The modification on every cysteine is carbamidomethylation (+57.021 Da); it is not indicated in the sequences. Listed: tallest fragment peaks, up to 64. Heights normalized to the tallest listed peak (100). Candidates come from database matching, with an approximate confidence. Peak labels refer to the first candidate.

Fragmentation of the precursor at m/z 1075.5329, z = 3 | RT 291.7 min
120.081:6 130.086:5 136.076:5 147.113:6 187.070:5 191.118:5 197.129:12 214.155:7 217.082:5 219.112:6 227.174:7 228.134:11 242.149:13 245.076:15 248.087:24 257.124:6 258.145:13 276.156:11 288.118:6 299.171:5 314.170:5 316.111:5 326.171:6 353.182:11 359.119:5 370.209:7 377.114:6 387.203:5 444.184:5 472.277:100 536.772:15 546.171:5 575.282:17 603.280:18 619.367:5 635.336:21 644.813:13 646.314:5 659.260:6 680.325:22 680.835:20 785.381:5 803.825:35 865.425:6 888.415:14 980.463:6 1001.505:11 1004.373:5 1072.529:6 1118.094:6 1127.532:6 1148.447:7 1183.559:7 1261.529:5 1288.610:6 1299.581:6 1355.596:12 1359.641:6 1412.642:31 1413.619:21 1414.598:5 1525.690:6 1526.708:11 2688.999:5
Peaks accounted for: 147.113: y1 +K, 276.156: y2 +E, 472.277: y4 +PV, 635.336: y5 +Y, 865.425: y7 +TE, 1183.559: y10 +GFN, 1355.596: y12 +GN(deam), 1412.642: y13 +G, 1525.690: y14 +L, 219.112: b2 +AF, 575.282: b6, 646.314: b7 +A, 888.415: b9 +NQ, 1001.505: b10 +L, 1072.529: b11 +A, 1288.610: b13 +TD, 1359.641: b14 +A, 130.086: y1-NH3, 258.145: y2-H2O, 444.184: b5-H2O, 191.118: a2, 187.070: int(DA), 197.129: int(PV), 214.155: int(QL-CO), 217.082: int(TD), 227.174: int(IL), 228.134: int(VQ), 242.149: int(QL), 288.118: int(ATD), 299.171: int(IAN), 326.171: int(PVE), 120.081: immonium F, 136.076: immonium Y
Sequences that fit:
1. AFAGDIANQLATDAVQILGGN(deam)GFNTEYPVEK	0.60
2. AFAGDIANQLATDAVQILGGNGFN(deam)TEYPVEK	0.40
Protein match: Medium-chain specific acyl-CoA dehydrogenase, mitochondrial (ACADM, P11310)
Position in protein: 359-389
Taxon: Homo sapiens
Measured neutral mass: 3223.577 Da

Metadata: The specimen is from Homo sapiens. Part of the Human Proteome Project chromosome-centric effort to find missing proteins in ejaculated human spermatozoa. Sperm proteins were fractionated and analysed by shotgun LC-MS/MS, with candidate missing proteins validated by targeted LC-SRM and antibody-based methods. Sample details: material: ejaculated spermatozoa. Digestion protease: trypsin. Fragmentation method: HCD.